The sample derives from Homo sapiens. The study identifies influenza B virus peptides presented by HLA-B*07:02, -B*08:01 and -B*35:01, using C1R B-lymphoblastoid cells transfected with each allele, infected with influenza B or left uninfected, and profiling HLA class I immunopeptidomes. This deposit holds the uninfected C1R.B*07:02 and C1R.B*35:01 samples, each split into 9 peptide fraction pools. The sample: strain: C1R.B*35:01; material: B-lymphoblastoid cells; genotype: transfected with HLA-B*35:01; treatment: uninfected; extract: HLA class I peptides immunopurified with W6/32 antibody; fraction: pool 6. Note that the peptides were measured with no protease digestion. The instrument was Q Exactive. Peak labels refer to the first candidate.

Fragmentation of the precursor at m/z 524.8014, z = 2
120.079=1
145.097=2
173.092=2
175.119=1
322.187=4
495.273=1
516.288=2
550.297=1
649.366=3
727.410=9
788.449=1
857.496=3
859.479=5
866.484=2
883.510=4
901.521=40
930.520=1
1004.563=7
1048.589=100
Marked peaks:
  322.187 y2
  550.297 y4
  649.366 y5
  173.092 b2
  727.410 b7
  883.510 b8
  788.449 y6-NH3
  859.479 y7-NH3
  930.520 y8-NH3
  866.484 b8-NH3
  145.097 a2
  516.288 prec-NH3++
  1048.589 prec
  120.079 immonium F
Top hit: TAARVIDRF 0.99
Elemental formula: C46H77N15O13
Cleavages seen: 5 of 8
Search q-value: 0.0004
Organism: Homo sapiens
Observed mass: 1047.588 Da